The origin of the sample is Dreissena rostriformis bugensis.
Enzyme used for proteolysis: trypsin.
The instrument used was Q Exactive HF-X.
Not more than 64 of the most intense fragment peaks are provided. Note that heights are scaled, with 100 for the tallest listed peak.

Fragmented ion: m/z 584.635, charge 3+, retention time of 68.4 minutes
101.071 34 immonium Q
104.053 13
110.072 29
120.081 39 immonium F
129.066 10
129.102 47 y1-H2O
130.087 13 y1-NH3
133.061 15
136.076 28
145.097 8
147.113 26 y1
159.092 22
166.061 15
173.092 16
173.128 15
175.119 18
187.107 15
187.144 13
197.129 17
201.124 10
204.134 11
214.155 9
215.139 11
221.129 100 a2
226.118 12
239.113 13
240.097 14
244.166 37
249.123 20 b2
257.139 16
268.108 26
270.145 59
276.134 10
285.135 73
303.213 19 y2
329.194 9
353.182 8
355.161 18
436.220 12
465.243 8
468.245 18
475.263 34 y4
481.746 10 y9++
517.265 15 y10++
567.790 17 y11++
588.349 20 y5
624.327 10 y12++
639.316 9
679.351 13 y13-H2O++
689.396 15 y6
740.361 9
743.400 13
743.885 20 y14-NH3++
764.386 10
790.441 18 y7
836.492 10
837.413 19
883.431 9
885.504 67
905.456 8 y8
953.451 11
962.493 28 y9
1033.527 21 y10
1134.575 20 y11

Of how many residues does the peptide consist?
It has 16 residues.

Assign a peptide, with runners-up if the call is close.
1. TFQQLTAGDTTLGDRK	99%

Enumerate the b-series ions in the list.
b2.

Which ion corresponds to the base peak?
m/z 221.129 is a2: the first 2 residues (TF), charge 1+, minus CO.

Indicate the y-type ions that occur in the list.
y1, y2, y4, y5, y6, y7, y8, y9, y10, y11 and y12.